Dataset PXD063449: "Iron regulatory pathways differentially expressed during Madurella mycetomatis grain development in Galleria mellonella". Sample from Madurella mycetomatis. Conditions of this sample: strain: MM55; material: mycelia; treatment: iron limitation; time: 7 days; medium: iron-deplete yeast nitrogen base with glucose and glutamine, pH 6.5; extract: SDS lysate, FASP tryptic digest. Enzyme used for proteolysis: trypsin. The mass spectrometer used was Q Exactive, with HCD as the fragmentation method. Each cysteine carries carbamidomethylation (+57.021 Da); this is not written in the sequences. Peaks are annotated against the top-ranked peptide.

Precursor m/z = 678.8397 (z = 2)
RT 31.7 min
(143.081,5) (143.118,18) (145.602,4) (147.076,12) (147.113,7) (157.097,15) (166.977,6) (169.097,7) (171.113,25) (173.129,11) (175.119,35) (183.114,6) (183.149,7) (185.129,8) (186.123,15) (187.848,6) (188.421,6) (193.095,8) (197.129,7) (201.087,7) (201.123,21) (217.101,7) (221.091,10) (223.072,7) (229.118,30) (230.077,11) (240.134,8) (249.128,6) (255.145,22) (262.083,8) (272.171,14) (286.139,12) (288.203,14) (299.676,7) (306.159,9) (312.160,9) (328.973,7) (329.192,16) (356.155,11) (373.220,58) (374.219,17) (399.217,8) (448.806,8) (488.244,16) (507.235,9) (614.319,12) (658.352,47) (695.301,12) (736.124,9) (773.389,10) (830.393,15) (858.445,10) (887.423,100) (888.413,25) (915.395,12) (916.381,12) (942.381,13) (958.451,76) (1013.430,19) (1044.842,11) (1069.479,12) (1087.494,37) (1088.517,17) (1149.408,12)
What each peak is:
ion	m/z
a2	143.118
internal GV	157.097
b2	171.113
y1	175.119
internal EA	201.087
internal VE-CO	201.123
internal VE	229.118
internal GGD	230.077
y2-NH3	255.145
y2	272.171
internal GVE	286.139
y3	373.220
b4	399.217
y4	488.244
y6	658.352
y7	773.389
y8	830.393
y9	887.423
y10	958.451
y11-H2O	1069.479
y11	1087.494
Call: LGVEAGGDGIDTPR (prob. 0.99)
Mods: none
Elemental formula: C56H93N17O22
Monoisotopic mass: 1355.6681 Da
Matched intensity: 58%
Bond coverage: 11 of 13
Precursor neutral mass: 1355.665 Da
Cleavage: one end was not made by the enzyme
Order not shown by the fragments: L1-G2, G9-I10